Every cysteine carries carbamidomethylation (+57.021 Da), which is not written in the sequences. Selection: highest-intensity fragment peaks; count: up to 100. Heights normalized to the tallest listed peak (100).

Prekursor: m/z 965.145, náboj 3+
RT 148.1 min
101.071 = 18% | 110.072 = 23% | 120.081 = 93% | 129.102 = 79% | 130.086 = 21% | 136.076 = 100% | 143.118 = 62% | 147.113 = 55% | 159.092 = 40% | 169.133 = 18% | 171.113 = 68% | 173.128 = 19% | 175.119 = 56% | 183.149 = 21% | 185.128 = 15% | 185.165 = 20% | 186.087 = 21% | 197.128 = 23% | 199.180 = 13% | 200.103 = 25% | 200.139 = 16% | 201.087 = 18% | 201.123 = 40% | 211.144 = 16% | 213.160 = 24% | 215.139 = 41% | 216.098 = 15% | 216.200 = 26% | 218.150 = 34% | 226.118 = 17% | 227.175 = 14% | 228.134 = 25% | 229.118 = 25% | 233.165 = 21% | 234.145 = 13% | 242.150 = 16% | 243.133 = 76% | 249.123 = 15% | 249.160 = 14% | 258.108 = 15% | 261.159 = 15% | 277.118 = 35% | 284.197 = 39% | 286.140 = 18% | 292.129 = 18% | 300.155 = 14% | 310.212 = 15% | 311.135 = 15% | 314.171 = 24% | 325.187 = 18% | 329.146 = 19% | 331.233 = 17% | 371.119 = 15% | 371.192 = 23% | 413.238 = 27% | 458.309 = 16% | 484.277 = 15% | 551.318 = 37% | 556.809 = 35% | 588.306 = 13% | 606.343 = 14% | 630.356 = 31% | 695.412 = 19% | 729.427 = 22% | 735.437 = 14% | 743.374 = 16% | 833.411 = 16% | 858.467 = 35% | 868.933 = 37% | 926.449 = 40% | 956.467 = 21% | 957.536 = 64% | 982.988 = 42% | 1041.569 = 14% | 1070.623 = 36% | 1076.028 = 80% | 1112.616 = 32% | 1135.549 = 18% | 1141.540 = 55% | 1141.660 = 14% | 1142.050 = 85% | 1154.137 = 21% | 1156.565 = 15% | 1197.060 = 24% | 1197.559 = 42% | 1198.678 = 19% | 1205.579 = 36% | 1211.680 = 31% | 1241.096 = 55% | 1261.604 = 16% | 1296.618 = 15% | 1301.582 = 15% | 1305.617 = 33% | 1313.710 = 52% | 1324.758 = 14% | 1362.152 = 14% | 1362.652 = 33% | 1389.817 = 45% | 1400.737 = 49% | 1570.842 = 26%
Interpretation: AVIEAQMWLDASWENREEAIGYLAK
Est. probability: 99%
Mods: none
Formula: C130H197N33O40S
Calculated mass: 2892.4116 Da
Matched intensity: 48%
Bond coverage: 15 of 24
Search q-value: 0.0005
Neutral mass: 2892.413 Da
Residues the ladder does not order: A1-V2, S12-E18, A19-I20, G21-Y22
Assignments: y1+ = 147.113, y2+ = 218.150, y3+ = 331.233, y5+ = 551.318, y7+ = 735.437, y14++ = 833.411, y15++ = 868.933, y16++ = 926.449, y17++ = 982.988, y18++ = 1076.028, y19++ = 1141.540, y20++ = 1205.579, y21++ = 1241.096, y22++ = 1305.617, y23++ = 1362.152, b2+ = 171.113, b3+ = 284.197, b4+ = 413.238, b5+ = 484.277, b7+ = 743.374, y1-H2O+ = 129.102, y1-NH3+ = 130.086, y2-H2O+ = 200.139, y2-NH3+ = 201.123, y20-NH3++ = 1197.060, y22-H2O++ = 1296.618, a2+ = 143.118, int. AIG = 242.150, int. LDA = 300.155, int. EAQ-H2O = 311.135, int. IEA = 314.171, int. EAQ = 329.146, int. EAIG = 371.192, imm Q = 101.071, imm Y = 136.076, imm W = 159.092, y19++ isotope = 1142.050, y20-NH3++ isotope = 1197.559, y23++ isotope = 1362.652

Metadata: Enzyme: trypsin.